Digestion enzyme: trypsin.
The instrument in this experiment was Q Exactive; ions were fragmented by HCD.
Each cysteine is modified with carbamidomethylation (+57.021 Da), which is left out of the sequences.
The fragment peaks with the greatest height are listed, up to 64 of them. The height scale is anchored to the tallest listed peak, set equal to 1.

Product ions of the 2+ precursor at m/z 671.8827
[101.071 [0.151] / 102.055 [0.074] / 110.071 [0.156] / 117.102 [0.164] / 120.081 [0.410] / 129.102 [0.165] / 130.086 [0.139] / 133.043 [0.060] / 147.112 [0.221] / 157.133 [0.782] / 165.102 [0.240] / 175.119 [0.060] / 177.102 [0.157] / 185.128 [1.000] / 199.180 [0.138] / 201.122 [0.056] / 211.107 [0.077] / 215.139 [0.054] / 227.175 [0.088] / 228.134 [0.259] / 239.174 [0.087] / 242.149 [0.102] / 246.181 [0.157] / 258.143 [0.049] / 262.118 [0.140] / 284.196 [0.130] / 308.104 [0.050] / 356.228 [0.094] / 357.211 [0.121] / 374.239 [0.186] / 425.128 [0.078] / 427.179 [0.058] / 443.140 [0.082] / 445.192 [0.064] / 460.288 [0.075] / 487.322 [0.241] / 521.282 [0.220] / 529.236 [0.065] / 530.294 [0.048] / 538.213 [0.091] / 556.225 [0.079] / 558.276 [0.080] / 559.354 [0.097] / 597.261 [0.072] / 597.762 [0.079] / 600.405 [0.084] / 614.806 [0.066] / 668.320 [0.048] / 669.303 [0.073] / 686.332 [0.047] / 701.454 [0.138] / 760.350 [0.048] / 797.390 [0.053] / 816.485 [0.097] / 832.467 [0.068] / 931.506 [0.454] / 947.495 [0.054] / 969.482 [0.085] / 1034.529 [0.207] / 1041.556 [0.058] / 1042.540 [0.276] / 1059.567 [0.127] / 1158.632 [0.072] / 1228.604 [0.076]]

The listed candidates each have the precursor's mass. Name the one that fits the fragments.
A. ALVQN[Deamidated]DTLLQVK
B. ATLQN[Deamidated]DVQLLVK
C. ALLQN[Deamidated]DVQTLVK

Option A, ALVQN[Deamidated]DTLLQVK. The b and y ions that match come to 12 for A, 3 for B and 4 for C.

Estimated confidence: very high, 99%
Peak assignments:
b(2)	185.128
a(2)	157.133
y(8)	931.506
y(9)-NH3	1042.540
int VQ	228.134
y(4)	487.322
y(1)	147.112
y(9)-H2O++	521.282
y(3)	374.239
y(1)-H2O	129.102
y(2)	246.181
immonium Q	101.071
y(1)-NH3	130.086
y(6)	701.454
int LL-CO	199.180
b(3)	284.196
y(9)	1059.567
y(3)-NH3	357.211
int LQ	242.149
y(7)	816.485
y(3)-H2O	356.228
int LL	227.175
y(5)	600.405
y(10)	1158.632
int N[Deamidated]DTL	445.192
y(9)-H2O	1041.556
int TL	215.139